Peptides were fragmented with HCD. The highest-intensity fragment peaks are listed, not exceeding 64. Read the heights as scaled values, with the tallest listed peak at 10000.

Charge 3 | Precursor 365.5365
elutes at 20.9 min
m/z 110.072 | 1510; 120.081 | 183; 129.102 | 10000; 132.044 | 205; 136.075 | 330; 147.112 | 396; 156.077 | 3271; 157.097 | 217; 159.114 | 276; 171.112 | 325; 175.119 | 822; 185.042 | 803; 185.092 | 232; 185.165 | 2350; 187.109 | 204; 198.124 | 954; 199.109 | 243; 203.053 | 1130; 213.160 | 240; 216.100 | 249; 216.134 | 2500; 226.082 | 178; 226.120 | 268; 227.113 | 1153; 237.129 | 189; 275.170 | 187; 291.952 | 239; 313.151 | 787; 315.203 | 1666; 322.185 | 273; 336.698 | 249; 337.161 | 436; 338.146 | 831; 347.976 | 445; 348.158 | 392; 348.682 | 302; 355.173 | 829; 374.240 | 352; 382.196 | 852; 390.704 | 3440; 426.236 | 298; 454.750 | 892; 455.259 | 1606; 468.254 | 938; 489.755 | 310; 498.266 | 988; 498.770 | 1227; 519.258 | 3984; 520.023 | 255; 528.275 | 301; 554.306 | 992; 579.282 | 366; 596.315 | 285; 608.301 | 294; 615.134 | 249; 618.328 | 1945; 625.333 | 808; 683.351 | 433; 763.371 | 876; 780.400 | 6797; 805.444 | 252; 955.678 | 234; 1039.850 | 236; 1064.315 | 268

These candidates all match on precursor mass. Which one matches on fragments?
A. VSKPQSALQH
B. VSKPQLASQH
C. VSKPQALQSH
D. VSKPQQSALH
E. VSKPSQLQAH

Answer: E
In terms of matched b and y ions, the counts are 9 for A, 8 for B, 8 for C, 8 for D and 12 for E.

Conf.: confident, 99%
Matched peaks: imm. H at 110.072 | y1 at 156.077 | int(PS-CO) at 157.097 | a2 at 159.114 | int(PS) at 185.092 | b2 at 187.109 | int(SK-H2O) at 198.124 | int(SQ) at 216.100 | int(SK) at 216.134 | y4-NH3 2+ at 226.120 | y2 at 227.113 | int(PSQ) at 313.151 | b3 at 315.203 | y3-H2O at 337.161 | y3-NH3 at 338.146 | y3 at 355.173 | y7 2+ at 390.704 | b8-NH3 2+ at 426.236 | y8 2+ at 454.750 | y4 at 468.254 | y9-NH3 2+ at 489.755 | y9 2+ at 498.266 | y9 2+ 13C at 498.770 | y5 at 596.315 | int(PSQLQA) at 625.333 | y6 at 683.351 | y7-NH3 at 763.371 | y7 at 780.400